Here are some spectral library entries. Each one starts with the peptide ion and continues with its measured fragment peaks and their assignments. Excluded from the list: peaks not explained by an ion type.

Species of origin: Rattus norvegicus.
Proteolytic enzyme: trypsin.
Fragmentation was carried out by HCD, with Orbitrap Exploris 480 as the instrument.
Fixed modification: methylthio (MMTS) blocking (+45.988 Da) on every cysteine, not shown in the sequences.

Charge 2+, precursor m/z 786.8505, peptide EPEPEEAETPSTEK
- 129.102 50 y1-H2O
- 147.113 94 y1
- 199.108 244 a2
- 209.092 271 b2-H2O
- 227.103 525 b2
- 259.093 65 int EE
- 276.157 85 y2
- 328.151 76 a3
- 338.133 306 b3-H2O
- 356.145 419 b3
- 377.205 93 y3
- 427.182 94 int PEEA
- 435.193 51 b4-H2O
- 464.233 53 y4
- 543.281 57 y5-H2O
- 556.227 105 int PEEAE
- 561.288 733 y5
- 564.230 224 b5-H2O
- 600.276 328 y11-H2O^2
- 609.280 999 y11^2
- 657.273 66 int PEEAET
- 662.334 429 y6
- 673.810 50 y12^2
- 693.278 138 b6-H2O
- 773.370 72 y7-H2O
- 791.378 333 y7
- 862.420 586 y8
- 973.442 85 y9-H2O
- 991.459 484 y9
- 1120.498 188 y10
- 1199.562 64 y11-H2O
- 1217.550 794 y11
- 1346.610 76 y12
How sure: 0.99

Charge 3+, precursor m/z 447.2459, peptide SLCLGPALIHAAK
- 110.071 36 Imm-H
- 127.087 96 int GP-CO
- 129.102 51 y1-H2O
- 130.086 31 y1-NH3
- 141.102 21 int PA-CO
- 147.113 74 y1
- 155.082 71 int GP
- 169.097 41 int PA
- 173.128 999 a2
- 201.123 279 b2
- 209.103 27 int HA
- 218.150 39 y2
- 226.119 59 int GPA
- 235.093 360 int LC-CO
- 263.088 92 int LC
- 280.142 13 int HAA
- 289.188 52 y3
- 320.110 19 int CLG
- 322.188 18 int IHA
- 339.203 32 int LGPA
- 350.120 56 b3
- 393.222 13 int IHAA
- 410.755 247 y8^2
- 426.245 127 y4
- 439.266 278 y9^2
- 495.809 28 y10^2
- 539.329 132 y5
- 570.305 15 y11^2
- 570.811 21 y11^2 M+1
- 603.359 14 int PALIHA
- 652.413 130 y6
- 723.450 154 y7
- 820.506 103 y8
- 877.525 230 y9
How sure: 0.99

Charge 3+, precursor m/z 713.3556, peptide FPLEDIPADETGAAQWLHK
- 110.071 621 Imm-H
- 120.081 865 Imm-F
- 129.102 517 y1-H2O
- 130.086 303 y1-NH3
- 147.113 771 y1
- 159.091 712 Imm-W
- 183.148 206 int PL-CO
- 211.145 216 int PL
- 217.136 787 a2
- 245.129 293 b2
- 284.174 281 y2
- 358.165 215 int LED
- 506.273 263 y9^2
- 568.301 200 int PLEDI
- 583.344 220 y4
- 664.339 253 y18^3
- 711.396 216 y5
- 715.368 999 b6
- 782.432 506 y6
- 853.461 273 y7
- 865.443 213 b8-H2O
- 883.457 272 b8
- 910.492 835 y8
- 998.481 496 b9
- 1011.540 408 y9
- 1127.539 228 b10
How sure: 0.99

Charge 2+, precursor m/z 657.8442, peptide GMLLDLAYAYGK
- 129.102 347 y1-H2O
- 136.076 999 Imm-Y
- 147.113 422 y1
- 161.075 246 a2
- 189.069 369 b2
- 204.135 176 y2
- 302.154 395 b3
- 367.198 192 y3
- 601.294 216 y5
- 672.338 280 y6
- 785.423 183 y7
- 882.444 199 y8-H2O
- 900.445 547 y8
- 1013.530 377 y9
How sure: 0.99

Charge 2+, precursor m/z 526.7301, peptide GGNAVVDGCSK
- 115.050 192 b2
- 129.102 169 y1-H2O
- 147.113 119 y1
- 229.093 547 b3
- 234.145 134 y2
- 272.136 241 a4
- 300.130 429 b4
- 371.205 124 a5
- 382.171 470 b5-NH3
- 399.199 269 b5
- 440.162 370 y4
- 481.245 259 b6-NH3
- 498.266 243 b6
- 555.191 345 y5
- 654.255 999 y6
- 753.326 785 y7
- 824.362 241 y8
How sure: 0.99